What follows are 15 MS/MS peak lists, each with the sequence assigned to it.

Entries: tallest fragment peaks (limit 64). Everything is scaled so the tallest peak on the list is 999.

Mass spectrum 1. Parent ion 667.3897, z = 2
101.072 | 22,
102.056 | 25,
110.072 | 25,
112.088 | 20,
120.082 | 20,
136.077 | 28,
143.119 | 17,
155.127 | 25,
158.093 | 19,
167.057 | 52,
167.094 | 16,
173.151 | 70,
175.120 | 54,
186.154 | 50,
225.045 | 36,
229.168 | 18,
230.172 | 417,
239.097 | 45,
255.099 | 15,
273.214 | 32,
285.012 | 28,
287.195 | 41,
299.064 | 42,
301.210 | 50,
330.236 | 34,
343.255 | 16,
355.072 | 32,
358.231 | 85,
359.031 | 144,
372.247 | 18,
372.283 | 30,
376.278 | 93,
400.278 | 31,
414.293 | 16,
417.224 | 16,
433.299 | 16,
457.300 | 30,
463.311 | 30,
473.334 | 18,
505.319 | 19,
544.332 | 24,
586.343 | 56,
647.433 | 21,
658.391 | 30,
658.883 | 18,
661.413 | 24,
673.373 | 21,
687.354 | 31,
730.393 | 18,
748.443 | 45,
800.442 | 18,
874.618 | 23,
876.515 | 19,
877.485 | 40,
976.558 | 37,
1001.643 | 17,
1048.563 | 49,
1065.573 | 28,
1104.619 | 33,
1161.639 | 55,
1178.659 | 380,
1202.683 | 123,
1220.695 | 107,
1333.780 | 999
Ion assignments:
  1333.780 prec
  230.172 tag ion
  376.278 y1
  301.210 b1
  273.214 a1
  687.354 b5
  658.391 prec-H2O^2
  463.311 y2
  102.056 immonium E
  647.433 y4
  658.883 prec-NH3^2
  372.247 b2
  800.442 b6
Candidates, best first:
#1 [TMT6plex]-AAAEDIASK[TMT6plex]: 0.90
Modified residues: a TMT 6/10/11-plex tag on the N-terminus and a TMT 6/10/11-plex tag on K9; Protein match: L-aspartate oxidase (nadB, Q0K7B0)

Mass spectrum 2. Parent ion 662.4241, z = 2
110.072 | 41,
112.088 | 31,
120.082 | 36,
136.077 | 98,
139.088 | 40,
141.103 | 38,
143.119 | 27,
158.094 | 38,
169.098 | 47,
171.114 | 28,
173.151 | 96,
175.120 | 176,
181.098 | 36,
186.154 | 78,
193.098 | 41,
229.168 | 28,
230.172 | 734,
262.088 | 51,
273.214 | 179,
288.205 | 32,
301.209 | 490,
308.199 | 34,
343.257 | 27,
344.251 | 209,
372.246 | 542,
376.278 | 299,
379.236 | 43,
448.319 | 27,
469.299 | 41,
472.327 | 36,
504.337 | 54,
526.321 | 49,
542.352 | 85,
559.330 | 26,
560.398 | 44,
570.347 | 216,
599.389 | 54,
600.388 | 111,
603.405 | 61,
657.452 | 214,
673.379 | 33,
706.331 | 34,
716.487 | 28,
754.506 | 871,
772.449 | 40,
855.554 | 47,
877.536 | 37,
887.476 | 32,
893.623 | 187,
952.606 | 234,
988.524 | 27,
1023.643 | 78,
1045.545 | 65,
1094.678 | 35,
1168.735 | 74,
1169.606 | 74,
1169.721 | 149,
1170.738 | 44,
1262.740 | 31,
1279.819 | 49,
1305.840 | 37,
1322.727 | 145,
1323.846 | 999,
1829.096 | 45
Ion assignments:
  1323.846 prec
  754.506 y5
  230.172 tag ion
  372.246 b2
  301.209 b1
  376.278 y1
  952.606 y7
  570.347 b4
  657.452 y4
  344.251 a2
  273.214 a1
  542.352 a4
  1023.643 y8
  169.098 internal-AP
  855.554 y6
  560.398 y3
  379.236 internal-PPIA
  469.299 b3
  141.103 internal-AP-CO
  877.536 b7
  308.199 internal-PPI
Candidates, best first:
#1 [TMT6plex]-AAPTPPIAK[TMT6plex]: 0.99
Modified residues: a TMT 6/10/11-plex tag on the N-terminus and a TMT 6/10/11-plex tag on K9; Protein match: DNA gyrase subunit A (gyrA, Q0KDI5)

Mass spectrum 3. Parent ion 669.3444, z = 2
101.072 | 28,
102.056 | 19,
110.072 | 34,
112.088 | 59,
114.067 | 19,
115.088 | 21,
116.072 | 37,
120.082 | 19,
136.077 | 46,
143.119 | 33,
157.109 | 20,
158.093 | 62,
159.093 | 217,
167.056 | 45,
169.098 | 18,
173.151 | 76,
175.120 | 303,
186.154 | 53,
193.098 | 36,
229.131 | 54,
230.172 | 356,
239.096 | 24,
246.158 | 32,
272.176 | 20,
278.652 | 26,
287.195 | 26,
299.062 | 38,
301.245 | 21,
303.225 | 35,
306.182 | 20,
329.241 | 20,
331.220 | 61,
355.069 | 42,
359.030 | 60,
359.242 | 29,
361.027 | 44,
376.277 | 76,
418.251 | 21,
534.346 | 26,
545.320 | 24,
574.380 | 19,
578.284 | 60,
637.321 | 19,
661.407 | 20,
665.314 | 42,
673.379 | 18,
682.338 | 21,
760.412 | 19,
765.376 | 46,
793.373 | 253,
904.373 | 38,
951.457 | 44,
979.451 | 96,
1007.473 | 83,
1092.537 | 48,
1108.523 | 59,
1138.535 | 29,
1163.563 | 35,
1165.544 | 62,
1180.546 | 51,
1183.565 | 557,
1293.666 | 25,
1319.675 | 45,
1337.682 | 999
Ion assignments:
  1337.682 prec
  230.172 tag ion
  175.120 y1
  793.373 b5
  159.093 immonium W
  979.451 b6
  1007.473 y8
  158.093 y1-NH3
  331.220 b1
  578.284 b3
  112.088 immonium R-NH3
  229.131 y2-NH3
  1092.537 b7
  765.376 a5
  951.457 a6
  665.314 b4
  1163.563 b8
  303.225 a1
  246.158 y2
  359.242 y3
  101.072 immonium Q
  545.320 y4
  418.251 b2
  157.109 y1-H2O
  637.321 a4
  760.412 y6
  673.379 y5
Candidates, best first:
#1 [TMT6plex]-TSC[Carbamidomethyl]SQWLAR: 0.99
Modified residues: a TMT 6/10/11-plex tag on the N-terminus and carbamidomethylation on C3; Protein match: UDP-N-acetylmuramoyl-L-alanyl-D-glutamate--2,6-diaminopimelate ligase (murE, Q0K6L9)

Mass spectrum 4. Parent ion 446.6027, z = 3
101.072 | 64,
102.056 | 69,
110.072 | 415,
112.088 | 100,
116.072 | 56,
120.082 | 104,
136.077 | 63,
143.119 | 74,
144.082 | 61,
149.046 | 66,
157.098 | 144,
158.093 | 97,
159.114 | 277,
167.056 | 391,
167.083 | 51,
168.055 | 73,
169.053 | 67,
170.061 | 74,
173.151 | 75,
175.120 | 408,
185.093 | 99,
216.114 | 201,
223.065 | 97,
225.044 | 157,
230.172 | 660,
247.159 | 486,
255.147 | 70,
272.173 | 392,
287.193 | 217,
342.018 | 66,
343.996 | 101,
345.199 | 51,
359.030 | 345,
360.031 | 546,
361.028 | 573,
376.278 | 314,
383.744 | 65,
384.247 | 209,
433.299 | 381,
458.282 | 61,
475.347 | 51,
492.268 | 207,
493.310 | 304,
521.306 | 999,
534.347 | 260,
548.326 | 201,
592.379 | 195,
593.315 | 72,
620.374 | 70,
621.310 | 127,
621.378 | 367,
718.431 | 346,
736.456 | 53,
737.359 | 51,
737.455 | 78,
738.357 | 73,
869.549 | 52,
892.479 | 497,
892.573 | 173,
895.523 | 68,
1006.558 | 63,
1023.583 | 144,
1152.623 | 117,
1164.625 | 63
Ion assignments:
  521.306 b3
  230.172 tag ion
  110.072 immonium H
  433.299 y2
  621.378 y4
  718.431 y5
  376.278 y1
  493.310 a3
  534.347 y3
  287.193 b1
  384.247 b2
  592.379 a4
  620.374 b4
Candidates, best first:
#1 [TMT6plex]-GPHVPSTGK[TMT6plex]: 0.99
Modified residues: a TMT 6/10/11-plex tag on the N-terminus and a TMT 6/10/11-plex tag on K9; Protein match: Threonine--tRNA ligase (thrS, Q0KBZ3)

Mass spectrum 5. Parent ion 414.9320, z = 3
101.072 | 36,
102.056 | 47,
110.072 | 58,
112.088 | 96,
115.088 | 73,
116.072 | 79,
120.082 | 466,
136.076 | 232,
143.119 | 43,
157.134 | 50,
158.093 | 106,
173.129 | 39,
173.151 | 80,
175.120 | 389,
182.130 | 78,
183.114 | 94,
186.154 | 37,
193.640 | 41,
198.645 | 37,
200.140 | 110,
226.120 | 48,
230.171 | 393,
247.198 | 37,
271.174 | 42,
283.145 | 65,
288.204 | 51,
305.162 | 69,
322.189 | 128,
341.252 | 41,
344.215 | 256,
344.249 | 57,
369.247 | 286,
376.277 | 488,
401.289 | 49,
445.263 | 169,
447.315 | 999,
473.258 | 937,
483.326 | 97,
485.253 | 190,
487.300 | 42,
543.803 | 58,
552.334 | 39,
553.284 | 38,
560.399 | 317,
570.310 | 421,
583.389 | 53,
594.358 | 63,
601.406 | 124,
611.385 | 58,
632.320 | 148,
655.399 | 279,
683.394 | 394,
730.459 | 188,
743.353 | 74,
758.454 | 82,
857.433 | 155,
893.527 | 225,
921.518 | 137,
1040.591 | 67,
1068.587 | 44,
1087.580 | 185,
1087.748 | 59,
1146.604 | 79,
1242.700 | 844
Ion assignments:
  447.315 y2
  473.258 b2
  376.277 y1
  570.310 b3
  683.394 b4
  230.171 tag ion
  560.399 y3
  655.399 a4
  344.215 b1
  445.263 a2
  102.056 immonium E
  553.284 b3-NH3
Candidates, best first:
#1 [TMT6plex]-NEPLIAK[TMT6plex]: 0.99
Modified residues: a TMT 6/10/11-plex tag on the N-terminus and a TMT 6/10/11-plex tag on K7; Protein match: Polyribonucleotide nucleotidyltransferase (pnp, Q0KCT4)

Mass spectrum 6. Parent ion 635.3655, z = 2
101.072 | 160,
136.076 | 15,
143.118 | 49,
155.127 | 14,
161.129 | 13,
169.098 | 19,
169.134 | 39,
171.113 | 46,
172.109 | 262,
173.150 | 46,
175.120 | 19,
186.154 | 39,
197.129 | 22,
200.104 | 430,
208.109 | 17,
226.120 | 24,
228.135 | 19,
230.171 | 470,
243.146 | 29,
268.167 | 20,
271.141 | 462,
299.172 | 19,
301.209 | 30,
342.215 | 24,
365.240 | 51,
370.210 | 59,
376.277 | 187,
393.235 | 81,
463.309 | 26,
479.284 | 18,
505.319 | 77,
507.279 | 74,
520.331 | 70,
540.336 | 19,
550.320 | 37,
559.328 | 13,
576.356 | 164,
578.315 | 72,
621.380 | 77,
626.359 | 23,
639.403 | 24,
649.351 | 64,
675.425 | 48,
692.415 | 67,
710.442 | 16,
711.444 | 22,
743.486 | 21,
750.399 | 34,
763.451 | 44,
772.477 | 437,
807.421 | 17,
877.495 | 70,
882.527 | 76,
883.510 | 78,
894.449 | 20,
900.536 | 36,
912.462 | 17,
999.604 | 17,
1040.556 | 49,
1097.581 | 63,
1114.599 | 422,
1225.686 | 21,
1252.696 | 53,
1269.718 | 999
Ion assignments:
  1269.718 prec
  230.171 tag ion
  376.277 y1
  393.235 b1
  621.380 y4
  507.279 b2
  578.315 b3
  520.331 y3
  877.495 y7
  692.415 y5
  649.351 b4
  365.240 a1
  763.451 y6
  550.320 a3
  750.399 b5
  463.309 y2
  626.359 prec-H2O^2
  894.449 b7
  479.284 a2
  807.421 b6
  136.076 immonium Y
Candidates, best first:
#1 [TMT6plex]-YNAATGSK[TMT6plex]: 0.99
Modified residues: a TMT 6/10/11-plex tag on the N-terminus and a TMT 6/10/11-plex tag on K8; Protein match: Aminotransferase (asdA, Q0K7D7)

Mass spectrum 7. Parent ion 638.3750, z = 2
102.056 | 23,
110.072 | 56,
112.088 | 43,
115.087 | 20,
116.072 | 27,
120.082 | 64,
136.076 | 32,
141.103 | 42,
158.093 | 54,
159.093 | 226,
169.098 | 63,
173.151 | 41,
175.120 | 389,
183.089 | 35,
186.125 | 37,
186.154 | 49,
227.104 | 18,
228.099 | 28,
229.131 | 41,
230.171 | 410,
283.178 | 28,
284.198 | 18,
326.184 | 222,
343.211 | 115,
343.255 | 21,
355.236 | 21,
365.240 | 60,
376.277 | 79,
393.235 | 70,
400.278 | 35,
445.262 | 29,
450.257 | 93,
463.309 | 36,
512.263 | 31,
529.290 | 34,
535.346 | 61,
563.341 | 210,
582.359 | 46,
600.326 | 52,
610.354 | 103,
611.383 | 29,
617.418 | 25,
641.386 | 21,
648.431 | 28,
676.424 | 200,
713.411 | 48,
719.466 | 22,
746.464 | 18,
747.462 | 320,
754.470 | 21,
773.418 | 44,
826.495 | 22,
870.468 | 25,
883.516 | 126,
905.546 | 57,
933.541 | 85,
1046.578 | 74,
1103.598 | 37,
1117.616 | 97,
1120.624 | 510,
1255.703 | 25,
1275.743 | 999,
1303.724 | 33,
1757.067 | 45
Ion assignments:
  1275.743 prec
  230.171 tag ion
  175.120 y1
  747.462 b5
  159.093 immonium W
  326.184 y3-NH3
  563.341 b3
  676.424 b4
  883.516 y8
  343.211 y3
  450.257 b2
  933.541 b6
  393.235 b1
  169.098 internal-PA
  535.346 a3
  365.240 a1
  905.546 a6
  158.093 y1-NH3
  600.326 y5
  713.411 y6
  112.088 immonium R-NH3
  141.103 internal-PA-CO
  229.131 y2-NH3
  529.290 y4
  136.076 immonium Y
  512.263 y4-NH3
  648.431 a4
  719.466 a5
  826.495 y7
  355.236 internal-GLIA
  284.198 internal-GLI
Candidates, best first:
#1 [TMT6plex]-YGLIAWPAR: 0.99
Modified residues: a TMT 6/10/11-plex tag on the N-terminus; Protein match: DUF2950 domain-containing protein (H16_B2075, Q0JZG7)

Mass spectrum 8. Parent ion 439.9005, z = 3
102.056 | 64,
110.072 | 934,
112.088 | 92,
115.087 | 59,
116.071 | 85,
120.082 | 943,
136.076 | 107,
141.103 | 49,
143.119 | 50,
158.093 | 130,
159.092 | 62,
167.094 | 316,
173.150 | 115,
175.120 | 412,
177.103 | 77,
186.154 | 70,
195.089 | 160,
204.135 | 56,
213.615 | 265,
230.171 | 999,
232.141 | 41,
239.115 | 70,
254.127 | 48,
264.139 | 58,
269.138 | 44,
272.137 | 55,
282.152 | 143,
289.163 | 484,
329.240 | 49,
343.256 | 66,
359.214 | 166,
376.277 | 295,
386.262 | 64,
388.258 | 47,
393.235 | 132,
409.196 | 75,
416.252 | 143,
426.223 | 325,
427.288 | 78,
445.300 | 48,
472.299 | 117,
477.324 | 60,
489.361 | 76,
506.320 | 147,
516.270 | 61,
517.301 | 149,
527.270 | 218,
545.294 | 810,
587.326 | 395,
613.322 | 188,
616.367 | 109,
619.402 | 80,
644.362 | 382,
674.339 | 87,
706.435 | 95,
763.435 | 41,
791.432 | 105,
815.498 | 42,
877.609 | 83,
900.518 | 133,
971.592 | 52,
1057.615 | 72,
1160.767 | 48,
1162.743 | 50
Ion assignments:
  230.171 tag ion
  120.082 immonium F
  110.072 immonium H
  545.294 b2
  289.163 y3
  175.120 y1
  644.362 b3
  426.223 y4
  167.094 internal-HG-CO
  213.615 y4^2
  527.270 y5
  195.089 internal-HG
  517.301 a2
  416.252 b1
  158.093 y1-NH3
  616.367 a3
  791.432 b4
  112.088 immonium R-NH3
  674.339 y6
  409.196 y4-NH3
  239.115 internal-TH
  102.056 immonium E
  159.092 immonium W
  264.139 y5^2
  272.137 y3-NH3
  388.258 a1
  763.435 a4
  232.141 y2
Candidates, best first:
#1 [TMT6plex]-WEVFTHGGR: 0.99
Modified residues: a TMT 6/10/11-plex tag on the N-terminus; Protein match: Imidazole glycerol phosphate synthase subunit HisF (hisF, Q0K693)

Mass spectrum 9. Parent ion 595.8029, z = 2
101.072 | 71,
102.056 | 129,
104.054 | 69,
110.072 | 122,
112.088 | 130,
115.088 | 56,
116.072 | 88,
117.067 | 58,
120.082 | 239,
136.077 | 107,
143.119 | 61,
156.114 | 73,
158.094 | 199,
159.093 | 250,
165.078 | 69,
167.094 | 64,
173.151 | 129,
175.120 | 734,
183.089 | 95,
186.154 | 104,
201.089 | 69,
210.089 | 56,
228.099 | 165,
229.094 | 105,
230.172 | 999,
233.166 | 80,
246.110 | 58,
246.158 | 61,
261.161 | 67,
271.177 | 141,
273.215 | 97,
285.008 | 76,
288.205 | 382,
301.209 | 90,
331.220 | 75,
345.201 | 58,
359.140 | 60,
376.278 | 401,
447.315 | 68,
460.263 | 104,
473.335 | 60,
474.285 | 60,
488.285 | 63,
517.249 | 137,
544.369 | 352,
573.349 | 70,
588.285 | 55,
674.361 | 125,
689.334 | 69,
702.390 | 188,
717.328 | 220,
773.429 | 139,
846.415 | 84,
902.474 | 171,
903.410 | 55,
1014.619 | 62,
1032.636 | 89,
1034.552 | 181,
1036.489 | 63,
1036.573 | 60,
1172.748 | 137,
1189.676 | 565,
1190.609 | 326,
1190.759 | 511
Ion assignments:
  230.172 tag ion
  175.120 y1
  288.205 y2
  1190.609 prec
  159.093 immonium W
  717.328 b5
  158.094 y1-NH3
  271.177 y2-NH3
  517.249 b3
  112.088 immonium R-NH3
  102.056 immonium E
  674.361 y5
  846.415 y7
  689.334 a5
  474.285 y3
  345.201 b1
  903.410 b6
  588.285 b4
Candidates, best first:
#1 [TMT6plex]-DGDAEWLR: 0.99
Modified residues: a TMT 6/10/11-plex tag on the N-terminus; Protein match: Putative glutamate--cysteine ligase 2 (H16_A3627, Q0K5N7)

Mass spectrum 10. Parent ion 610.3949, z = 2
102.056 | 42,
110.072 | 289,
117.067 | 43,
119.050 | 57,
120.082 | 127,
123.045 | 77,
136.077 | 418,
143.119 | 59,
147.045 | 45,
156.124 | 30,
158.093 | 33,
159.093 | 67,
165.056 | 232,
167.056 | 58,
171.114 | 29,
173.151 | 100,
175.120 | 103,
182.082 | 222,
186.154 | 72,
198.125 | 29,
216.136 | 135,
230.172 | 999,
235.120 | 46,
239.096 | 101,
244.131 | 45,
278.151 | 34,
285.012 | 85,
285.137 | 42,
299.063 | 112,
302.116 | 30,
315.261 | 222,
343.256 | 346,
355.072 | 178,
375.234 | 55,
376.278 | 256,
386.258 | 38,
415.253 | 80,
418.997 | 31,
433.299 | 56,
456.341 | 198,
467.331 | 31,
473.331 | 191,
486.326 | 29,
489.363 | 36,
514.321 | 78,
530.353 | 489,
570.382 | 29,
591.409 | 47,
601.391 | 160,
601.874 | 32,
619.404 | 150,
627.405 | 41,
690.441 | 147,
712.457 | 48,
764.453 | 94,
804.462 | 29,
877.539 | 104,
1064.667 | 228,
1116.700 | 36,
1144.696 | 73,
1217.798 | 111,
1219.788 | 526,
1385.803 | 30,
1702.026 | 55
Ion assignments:
  230.172 tag ion
  1219.788 prec
  530.353 y3
  136.077 immonium Y
  343.256 b1
  376.278 y1
  315.261 a1
  456.341 b2
  601.391 y4
  619.404 b3
  690.441 b4
  877.539 y6
  764.453 y5
  433.299 y2
  591.409 a3
Candidates, best first:
#1 [TMT6plex]-ILYAPGK[TMT6plex]: 0.99
Modified residues: a TMT 6/10/11-plex tag on the N-terminus and a TMT 6/10/11-plex tag on K7; Protein match: Glutamate dehydrogenase (gdhA2, Q0JZU7)

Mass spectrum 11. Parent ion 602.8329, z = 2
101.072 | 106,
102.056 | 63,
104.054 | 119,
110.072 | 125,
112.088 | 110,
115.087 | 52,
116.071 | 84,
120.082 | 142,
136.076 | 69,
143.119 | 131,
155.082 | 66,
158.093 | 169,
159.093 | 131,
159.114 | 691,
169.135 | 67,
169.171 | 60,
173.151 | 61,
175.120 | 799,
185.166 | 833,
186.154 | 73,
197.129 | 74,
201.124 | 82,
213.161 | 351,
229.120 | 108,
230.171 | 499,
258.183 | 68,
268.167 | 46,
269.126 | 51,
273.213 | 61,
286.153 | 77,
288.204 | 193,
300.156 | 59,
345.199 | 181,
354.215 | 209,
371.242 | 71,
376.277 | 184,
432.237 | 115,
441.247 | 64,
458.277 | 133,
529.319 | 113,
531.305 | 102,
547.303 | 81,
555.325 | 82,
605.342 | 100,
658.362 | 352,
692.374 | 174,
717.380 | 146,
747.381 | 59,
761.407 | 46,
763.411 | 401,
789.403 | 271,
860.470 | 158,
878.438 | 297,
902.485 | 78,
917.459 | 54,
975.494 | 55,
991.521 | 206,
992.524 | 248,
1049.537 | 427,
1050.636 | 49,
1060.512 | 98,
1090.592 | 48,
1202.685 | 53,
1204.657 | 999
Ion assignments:
  1204.657 prec
  175.120 y1
  230.171 tag ion
  658.362 b4
  789.403 b5
  345.199 b1
  158.093 y1-NH3
  860.470 y7
  458.277 b2
  104.054 immonium M
  529.319 b3
  112.088 immonium R-NH3
  101.072 immonium Q
  547.303 y4
  902.485 b6
  286.153 y2-NH3
  102.056 immonium E
  747.381 y6
  761.407 a5
Candidates, best first:
#1 [TMT6plex]-DLAEMIQR: 0.99
Modified residues: a TMT 6/10/11-plex tag on the N-terminus; Protein match: Ribosome-binding factor A (rbfA, Q0K9C0)

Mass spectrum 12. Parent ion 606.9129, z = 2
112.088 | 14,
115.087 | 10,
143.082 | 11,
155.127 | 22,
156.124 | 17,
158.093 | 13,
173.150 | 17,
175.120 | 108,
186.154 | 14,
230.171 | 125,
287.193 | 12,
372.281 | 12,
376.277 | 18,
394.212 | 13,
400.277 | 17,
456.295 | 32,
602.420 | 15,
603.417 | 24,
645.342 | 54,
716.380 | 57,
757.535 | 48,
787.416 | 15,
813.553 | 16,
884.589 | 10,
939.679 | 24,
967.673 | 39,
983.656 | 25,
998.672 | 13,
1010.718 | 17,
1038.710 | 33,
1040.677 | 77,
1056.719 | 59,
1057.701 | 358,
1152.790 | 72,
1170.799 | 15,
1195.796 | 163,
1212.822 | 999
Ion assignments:
  1212.822 prec
  230.171 tag ion
  175.120 y1
  757.535 b3
  967.673 b5
  1038.710 b6
  456.295 y4
  939.679 a5
  1010.718 a6
  400.277 b2
  813.553 y5
  112.088 immonium R-NH3
  158.093 y1-NH3
  287.193 b1
  372.281 a2
Candidates, best first:
#1 [TMT6plex]-GLK[TMT6plex]PLAR: 0.90
Modified residues: a TMT 6/10/11-plex tag on the N-terminus and a TMT 6/10/11-plex tag on K3; Protein match: Beta-ketothiolase BktB (bktB, Q0KBP1)

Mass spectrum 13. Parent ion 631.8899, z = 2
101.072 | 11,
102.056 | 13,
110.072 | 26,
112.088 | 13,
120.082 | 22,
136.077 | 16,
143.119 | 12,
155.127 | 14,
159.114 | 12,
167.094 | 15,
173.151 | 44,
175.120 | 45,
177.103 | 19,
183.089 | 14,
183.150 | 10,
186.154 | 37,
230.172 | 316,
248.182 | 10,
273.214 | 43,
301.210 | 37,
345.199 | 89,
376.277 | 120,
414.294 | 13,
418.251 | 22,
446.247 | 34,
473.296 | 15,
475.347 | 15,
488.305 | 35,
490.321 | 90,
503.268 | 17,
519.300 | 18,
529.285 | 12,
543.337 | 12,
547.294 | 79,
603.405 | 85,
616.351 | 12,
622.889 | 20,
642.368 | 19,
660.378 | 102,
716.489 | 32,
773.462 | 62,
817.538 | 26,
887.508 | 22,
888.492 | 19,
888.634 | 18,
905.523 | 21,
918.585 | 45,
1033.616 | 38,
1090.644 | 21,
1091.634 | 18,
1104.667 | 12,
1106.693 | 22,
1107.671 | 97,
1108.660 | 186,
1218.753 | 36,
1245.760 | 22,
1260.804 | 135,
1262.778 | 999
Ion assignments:
  1262.778 prec
  230.172 tag ion
  376.277 y1
  660.378 b4
  490.321 y2
  345.199 b1
  603.405 y3
  547.294 b3
  773.462 b5
  918.585 y6
  446.247 b2
  716.489 y4
  817.538 y5
  418.251 a2
  887.508 b6
  622.889 prec-H2O^2
  642.368 b4-H2O
  519.300 a3
  473.296 y2-NH3
  529.285 b3-H2O
Candidates, best first:
#1 [TMT6plex]-DTTIINK[TMT6plex]: 0.99
Modified residues: a TMT 6/10/11-plex tag on the N-terminus and a TMT 6/10/11-plex tag on K7; Protein match: Phosphocarrier protein HPr (phbH, P23537)

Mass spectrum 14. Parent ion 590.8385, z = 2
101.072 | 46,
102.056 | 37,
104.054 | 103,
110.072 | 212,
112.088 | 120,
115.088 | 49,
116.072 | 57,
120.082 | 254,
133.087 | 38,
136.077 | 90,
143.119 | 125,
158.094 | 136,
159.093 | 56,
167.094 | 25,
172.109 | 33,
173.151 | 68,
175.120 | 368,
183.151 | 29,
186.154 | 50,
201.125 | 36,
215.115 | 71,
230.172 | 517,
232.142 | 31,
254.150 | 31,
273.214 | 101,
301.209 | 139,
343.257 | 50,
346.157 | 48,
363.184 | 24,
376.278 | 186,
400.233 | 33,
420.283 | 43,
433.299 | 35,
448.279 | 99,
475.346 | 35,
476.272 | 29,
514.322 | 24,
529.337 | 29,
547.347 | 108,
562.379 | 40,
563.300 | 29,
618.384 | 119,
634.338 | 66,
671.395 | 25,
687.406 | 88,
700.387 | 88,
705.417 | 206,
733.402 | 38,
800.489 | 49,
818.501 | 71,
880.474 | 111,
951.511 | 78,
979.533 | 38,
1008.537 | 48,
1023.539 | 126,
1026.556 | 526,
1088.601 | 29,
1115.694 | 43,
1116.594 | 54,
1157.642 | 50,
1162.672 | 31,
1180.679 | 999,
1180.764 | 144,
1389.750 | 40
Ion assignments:
  1180.679 prec
  230.172 tag ion
  175.120 y1
  120.082 immonium F
  705.417 b5
  301.209 b1
  158.094 y1-NH3
  112.088 immonium R-NH3
  618.384 b4
  880.474 y8
  547.347 b3
  104.054 immonium M
  273.214 a1
  448.279 b2
  687.406 b5-H2O
  215.115 y2-NH3
  818.501 b6
  634.338 y6
  800.489 b6-H2O
  346.157 y3-NH3
  420.283 a2
  733.402 y7
  232.142 y2
  529.337 b3-H2O
  563.300 y5
  476.272 y4
  363.184 y3
Candidates, best first:
#1 [TMT6plex]-AFVASLMGR: 0.99
Modified residues: a TMT 6/10/11-plex tag on the N-terminus

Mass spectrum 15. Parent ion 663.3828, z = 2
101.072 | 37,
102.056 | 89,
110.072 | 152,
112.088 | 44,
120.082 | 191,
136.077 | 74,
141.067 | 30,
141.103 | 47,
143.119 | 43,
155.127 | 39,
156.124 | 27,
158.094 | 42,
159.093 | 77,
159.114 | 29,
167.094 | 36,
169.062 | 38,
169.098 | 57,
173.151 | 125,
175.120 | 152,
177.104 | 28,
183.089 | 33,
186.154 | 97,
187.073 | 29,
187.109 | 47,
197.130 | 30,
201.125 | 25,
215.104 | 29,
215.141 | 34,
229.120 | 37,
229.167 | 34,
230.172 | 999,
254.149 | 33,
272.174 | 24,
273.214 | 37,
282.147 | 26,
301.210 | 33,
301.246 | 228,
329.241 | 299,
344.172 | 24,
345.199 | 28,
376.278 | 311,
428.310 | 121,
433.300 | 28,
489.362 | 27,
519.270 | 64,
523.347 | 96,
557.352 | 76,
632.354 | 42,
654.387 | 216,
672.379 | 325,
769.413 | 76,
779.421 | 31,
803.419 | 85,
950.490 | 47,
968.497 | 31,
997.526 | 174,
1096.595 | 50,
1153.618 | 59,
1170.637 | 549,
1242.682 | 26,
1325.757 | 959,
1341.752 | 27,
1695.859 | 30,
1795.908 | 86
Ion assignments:
  230.172 tag ion
  1325.757 prec
  672.379 b4
  376.278 y1
  329.241 b1
  301.246 a1
  654.387 y3
  120.082 immonium F
  997.526 y6
  428.310 b2
  523.347 y2
  102.056 immonium E
  803.419 b5
  557.352 b3
  769.413 y4
  950.490 b6
Candidates, best first:
#1 [TMT6plex]-VVEDMFK[TMT6plex]: 0.99
Modified residues: a TMT 6/10/11-plex tag on the N-terminus and a TMT 6/10/11-plex tag on K7; Protein match: NAD(P) transhydrogenase subunit beta (pntB3, Q0K715)

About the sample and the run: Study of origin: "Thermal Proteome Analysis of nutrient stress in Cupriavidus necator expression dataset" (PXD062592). This sample is of Cupriavidus necator H16 origin. Protein digestion was performed with trypsin. Tandem mass spectra were obtained on Q Exactive. These are deconvoluted peaks, so an ion of higher charge, the precursor included, can appear at its 1+ m/z.